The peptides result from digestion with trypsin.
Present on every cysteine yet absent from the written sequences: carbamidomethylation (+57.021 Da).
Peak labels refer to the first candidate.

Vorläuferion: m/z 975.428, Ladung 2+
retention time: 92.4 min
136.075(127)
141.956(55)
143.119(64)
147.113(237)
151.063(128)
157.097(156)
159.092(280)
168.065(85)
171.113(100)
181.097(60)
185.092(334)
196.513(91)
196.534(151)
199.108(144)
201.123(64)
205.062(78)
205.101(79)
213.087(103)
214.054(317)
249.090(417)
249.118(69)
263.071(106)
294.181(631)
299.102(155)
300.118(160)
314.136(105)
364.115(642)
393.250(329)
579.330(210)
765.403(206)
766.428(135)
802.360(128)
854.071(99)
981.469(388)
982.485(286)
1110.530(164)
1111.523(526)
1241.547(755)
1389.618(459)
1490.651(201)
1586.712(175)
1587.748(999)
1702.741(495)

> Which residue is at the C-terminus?
K (lysine).

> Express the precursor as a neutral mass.
1948.841 Da [(m/z − 1.00728) × 2].

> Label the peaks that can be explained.
147.113 y1 +K | 294.181 y2 +F | 393.250 y3 +V | 579.330 y4 +W | 765.403 y5 +W | 981.469 y7 +SE | 1110.530 y8 +E | 1241.547 y9 +M | 1586.712 y12 +PTF | 249.090 b2 +TM(ox) | 364.115 b3 +D | 185.092 b2-CH4SO | 300.118 b3-CH4SO | 171.113 int(PT-CO) | 181.097 int(PT-H2O) | 199.108 int(PT) | 213.087 int(DP) | 263.071 int(M(ox)D) | 314.136 int(DPT) | 159.092 imm. W

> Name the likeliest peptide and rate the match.
TM(ox)DPTFMESEWWVFK
Probability: 99%
Close rivals: n/a

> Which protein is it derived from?
Isoleucine--tRNA ligase, cytoplasmic (SMACR_07812, A0A8S8ZH26), residues 144 to 158.

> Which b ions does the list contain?
b2 and b3.

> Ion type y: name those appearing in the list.
y1, y2, y3, y4, y5, y7, y8, y9 and y12.